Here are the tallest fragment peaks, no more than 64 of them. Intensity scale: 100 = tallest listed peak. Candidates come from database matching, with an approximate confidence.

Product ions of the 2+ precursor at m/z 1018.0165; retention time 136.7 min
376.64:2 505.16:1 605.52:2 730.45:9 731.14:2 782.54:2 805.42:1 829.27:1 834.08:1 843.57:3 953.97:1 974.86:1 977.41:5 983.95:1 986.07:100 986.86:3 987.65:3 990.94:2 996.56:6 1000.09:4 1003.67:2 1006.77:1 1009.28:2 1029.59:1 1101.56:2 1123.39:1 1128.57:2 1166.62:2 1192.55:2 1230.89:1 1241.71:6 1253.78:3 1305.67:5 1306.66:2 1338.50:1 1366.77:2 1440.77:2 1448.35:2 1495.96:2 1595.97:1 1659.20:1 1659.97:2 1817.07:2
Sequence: [+229.1629]-M[+15.9949]YELSC[+57.0215]YLPQEK[+229.1629] [99%]
Mods: a TMT 6/10/11-plex tag on the N-terminus, oxidation on M1, carbamidomethylation on C6 and a TMT 6/10/11-plex tag on K12; Monoisotopic mass: 2034.0208 Da; Error: -1.1 ppm; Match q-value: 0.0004; Protein match: Myoferlin (Myof, Q69ZN7); Species: Mus musculus; Neutral mass: 2034.018 Da; Residues whose order the peaks leave open: M1-E3, C6-Y7, P9-K12
Peak identities:
730.45	y4
843.57	y5 +L
1166.62	y7 +C[+57.0215]Y
1253.78	y8 +S
1366.77	y9 +L
1192.55	b7
1305.67	b8 +L
1306.66	b8 13C

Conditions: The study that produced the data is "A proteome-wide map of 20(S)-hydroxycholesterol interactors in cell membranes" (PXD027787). The sample was sourced from Mus musculus. Conditions of this sample: strain: NIH3T3; material: cell lysate; extract: biotinylated 20(S)-hydroxycholesterol probe pulldown; method: TMT10plex labelling, real-time search. Digestion protease: trypsin. The method of fragmentation was CID. The fragment scans are low resolution (about ±0.5 m/z).